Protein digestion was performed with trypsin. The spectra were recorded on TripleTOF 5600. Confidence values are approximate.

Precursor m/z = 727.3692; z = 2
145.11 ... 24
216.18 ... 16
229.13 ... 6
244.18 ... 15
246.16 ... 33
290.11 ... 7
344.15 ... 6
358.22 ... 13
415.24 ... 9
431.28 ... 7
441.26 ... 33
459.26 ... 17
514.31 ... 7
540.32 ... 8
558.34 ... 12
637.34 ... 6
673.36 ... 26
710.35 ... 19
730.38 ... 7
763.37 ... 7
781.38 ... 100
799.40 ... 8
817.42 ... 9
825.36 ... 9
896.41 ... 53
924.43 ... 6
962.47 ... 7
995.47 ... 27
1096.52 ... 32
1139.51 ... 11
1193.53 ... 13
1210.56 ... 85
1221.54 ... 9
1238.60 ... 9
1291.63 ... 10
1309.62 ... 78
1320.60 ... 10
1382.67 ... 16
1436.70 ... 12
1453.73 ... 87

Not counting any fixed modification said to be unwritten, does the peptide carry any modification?
Yes. Reportable: an iTRAQ 4-plex tag on the N-terminus.

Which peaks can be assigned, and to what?
m/z 145.11: whole tag
m/z 216.18: a1
m/z 229.13: y2-NH3
m/z 244.18: b1
m/z 246.16: y2
m/z 344.15: y3-NH3
m/z 358.22: b2
m/z 431.28: a3
m/z 441.26: b3-H2O
m/z 459.26: b3
m/z 540.32: b4-H2O
m/z 558.34: b4
m/z 637.34: y5
m/z 673.36: b5
m/z 730.38: b6
m/z 763.37: y7-H2O
m/z 781.38: y7
m/z 799.40: b7-H2O
m/z 817.42: b7
m/z 896.41: y8
m/z 962.47: b8-H2O
m/z 995.47: y9
m/z 1096.52: y10
m/z 1193.53: y11-NH3
m/z 1210.56: y11
m/z 1453.73: prec

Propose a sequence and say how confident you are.
(itraq4)-VNTVDGSYIDRA (99%)

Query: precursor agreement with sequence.
Calculated m/z: 727.3738; error: -6.3 ppm.